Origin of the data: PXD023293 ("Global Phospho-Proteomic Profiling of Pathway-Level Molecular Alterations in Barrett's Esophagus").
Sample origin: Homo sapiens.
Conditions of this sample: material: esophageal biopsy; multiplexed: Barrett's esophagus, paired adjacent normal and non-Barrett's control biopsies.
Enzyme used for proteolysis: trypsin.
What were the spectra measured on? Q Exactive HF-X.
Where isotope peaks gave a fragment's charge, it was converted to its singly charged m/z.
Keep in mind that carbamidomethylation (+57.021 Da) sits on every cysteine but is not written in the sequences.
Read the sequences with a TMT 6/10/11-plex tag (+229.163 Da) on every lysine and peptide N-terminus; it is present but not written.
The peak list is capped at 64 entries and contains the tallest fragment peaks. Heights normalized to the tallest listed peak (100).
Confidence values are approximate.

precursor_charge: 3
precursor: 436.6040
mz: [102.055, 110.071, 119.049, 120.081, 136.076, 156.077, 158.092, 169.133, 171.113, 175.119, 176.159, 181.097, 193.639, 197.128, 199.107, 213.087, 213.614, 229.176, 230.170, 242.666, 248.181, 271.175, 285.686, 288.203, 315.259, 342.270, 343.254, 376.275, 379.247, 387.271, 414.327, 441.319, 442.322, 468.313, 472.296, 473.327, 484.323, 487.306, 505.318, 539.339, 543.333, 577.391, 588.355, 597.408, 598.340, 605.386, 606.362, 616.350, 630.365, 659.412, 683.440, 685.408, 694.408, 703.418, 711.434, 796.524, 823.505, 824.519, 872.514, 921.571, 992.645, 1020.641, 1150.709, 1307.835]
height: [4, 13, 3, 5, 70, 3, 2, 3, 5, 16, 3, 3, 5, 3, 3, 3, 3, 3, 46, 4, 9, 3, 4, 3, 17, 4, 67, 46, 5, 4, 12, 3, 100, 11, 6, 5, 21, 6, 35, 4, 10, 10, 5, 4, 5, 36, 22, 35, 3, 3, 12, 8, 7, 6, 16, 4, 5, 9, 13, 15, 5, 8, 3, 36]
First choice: IVYPTEK
Certainty: 99%
Alternative assignments: -
Mods: only the fixed ones; Theoretical neutral mass: 1306.7902 Da; Precursor mass error: -0.0 ppm; Intensity explained: 59%; Protein match: LIM and SH3 domain protein 1 (LASP1, Q14847); Organism: Homo sapiens; Stretches of unproven order: none
Peaks accounted for: imm. E at 102.055, imm. Y at 136.076, internal-PT-CO at 171.113, internal-PT-H2O at 181.097, internal-PT at 199.107, tag ion at 230.170, a1+ at 315.259, b1+ at 343.254, y1+ at 376.275, a2+ at 414.327, b2+ at 442.322, y2-H2O+ at 487.306, y2+ at 505.318, a3+ at 577.391, y3-H2O+ at 588.355, b3+ at 605.386, y3+ at 606.362, y4-H2O+ at 685.408, y4+ at 703.418